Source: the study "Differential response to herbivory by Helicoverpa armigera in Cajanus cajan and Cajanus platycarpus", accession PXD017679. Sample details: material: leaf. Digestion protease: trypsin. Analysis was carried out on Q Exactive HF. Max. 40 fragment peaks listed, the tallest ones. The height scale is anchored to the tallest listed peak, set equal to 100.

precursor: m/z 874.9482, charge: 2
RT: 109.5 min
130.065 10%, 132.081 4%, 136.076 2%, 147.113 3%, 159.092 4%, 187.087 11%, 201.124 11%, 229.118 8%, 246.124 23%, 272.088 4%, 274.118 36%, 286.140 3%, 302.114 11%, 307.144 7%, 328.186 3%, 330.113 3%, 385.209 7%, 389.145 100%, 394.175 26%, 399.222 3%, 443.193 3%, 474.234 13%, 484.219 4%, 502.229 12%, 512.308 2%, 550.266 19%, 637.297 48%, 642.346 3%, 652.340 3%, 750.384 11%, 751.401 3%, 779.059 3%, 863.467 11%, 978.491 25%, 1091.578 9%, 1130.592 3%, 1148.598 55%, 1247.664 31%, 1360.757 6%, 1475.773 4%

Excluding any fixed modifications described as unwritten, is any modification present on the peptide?
Yes (carbamidomethylation on C15).

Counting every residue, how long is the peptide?
16 amino acid residues.

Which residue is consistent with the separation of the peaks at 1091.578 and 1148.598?
The gap comes to 57.020. The residue that fits is glycine (G), residue mass 57.021.

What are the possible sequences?
SWDIVGIDLISGVSC[+57.0215]K, probability 99%

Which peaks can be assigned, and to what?
389.145 b(3); 1148.598 y(11); 637.297 y(6); 274.118 b(2); 1247.664 y(12); 394.175 y(3); 978.491 y(9); 246.124 a(2); 550.266 y(5); 474.234 a(4); 502.229 b(4); 201.124 int. IS; 750.384 y(7); 863.467 y(8); 302.114 int. WD; 1091.578 y(10); 229.118 int. DI; 385.209 int. DIVG; 307.144 y(2); 1360.757 y(13); 159.092 imm W; 484.219 b(4)-H2O; 1475.773 y(14); 286.140 int. GID; 399.222 int. GIDL; 328.186 int. DIV; 147.113 y(1); 1130.592 y(11)-H2O